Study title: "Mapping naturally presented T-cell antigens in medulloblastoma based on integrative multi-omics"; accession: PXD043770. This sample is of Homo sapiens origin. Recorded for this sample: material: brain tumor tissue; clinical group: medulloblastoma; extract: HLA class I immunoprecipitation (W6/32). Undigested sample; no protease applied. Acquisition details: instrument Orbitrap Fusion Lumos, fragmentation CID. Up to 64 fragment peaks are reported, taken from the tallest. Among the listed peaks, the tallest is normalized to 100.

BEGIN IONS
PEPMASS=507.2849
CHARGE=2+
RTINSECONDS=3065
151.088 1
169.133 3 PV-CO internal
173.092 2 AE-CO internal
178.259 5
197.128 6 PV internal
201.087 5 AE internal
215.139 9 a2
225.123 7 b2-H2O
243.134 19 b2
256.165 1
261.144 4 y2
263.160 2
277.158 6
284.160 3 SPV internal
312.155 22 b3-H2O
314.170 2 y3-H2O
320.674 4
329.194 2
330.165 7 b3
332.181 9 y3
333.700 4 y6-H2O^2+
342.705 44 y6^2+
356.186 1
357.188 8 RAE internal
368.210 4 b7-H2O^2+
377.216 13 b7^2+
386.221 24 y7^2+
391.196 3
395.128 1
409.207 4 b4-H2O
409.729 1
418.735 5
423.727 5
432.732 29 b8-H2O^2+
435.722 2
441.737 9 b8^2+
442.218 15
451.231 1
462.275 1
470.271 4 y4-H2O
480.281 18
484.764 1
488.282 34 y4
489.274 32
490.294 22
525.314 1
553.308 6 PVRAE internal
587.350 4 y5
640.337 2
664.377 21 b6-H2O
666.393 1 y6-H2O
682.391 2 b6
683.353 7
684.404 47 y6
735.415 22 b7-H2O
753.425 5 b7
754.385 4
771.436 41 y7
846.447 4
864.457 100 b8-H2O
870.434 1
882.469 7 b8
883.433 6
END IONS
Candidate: ELSPVRAEL
Chance of being right: 0.99
Other contenders: -
Modifications: none
Molecular formula: C44H76N12O15
Calculated monoisotopic mass: 1012.5553 Da
Intensity explained: 77%
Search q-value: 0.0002
From protein: Mini-chromosome maintenance complex-binding protein (MCMBP, Q9BTE3)
Precursor neutral mass: 1012.555 Da
Order taken from the database: E1-L2